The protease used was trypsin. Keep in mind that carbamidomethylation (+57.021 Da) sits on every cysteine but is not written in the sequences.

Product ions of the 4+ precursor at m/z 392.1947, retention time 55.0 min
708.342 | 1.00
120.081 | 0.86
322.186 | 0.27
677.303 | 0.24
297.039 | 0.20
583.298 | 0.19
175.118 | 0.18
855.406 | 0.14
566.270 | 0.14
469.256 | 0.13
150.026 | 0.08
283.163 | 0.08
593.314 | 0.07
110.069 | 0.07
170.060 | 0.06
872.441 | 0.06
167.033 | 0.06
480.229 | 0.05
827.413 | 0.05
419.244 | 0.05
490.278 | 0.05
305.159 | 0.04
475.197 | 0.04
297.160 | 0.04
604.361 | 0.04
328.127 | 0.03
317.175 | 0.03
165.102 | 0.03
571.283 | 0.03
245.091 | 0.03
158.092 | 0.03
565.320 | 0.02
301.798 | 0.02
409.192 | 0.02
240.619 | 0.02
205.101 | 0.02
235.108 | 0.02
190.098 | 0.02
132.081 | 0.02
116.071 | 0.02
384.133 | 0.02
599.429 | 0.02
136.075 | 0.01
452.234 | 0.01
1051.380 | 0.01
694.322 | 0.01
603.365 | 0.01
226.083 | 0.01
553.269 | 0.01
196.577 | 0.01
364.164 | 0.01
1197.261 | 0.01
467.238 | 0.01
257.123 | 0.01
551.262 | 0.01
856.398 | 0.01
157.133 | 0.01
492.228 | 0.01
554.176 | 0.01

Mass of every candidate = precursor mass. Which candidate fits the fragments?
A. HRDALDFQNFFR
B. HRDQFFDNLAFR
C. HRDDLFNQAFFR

Answer: A
In terms of matched b and y ions, the counts are 12 for A, 4 for B and 5 for C.

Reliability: 99%
Peak labels: 110.069: imm(H); 120.081: imm(F); 158.092: y1-NH3; 175.118: y1; 205.101: b3^2; 240.619: b4^2; 297.160: b5^2; 305.159: y2-NH3; 322.186: y2; 409.192: b3; 452.234: y3-NH3; 469.256: y3; 480.229: b4; 565.320: a5; 566.270: y4-NH3; 583.298: y4; 593.314: b5; 694.322: y5-NH3; 708.342: b6; 827.413: a7; 855.406: b7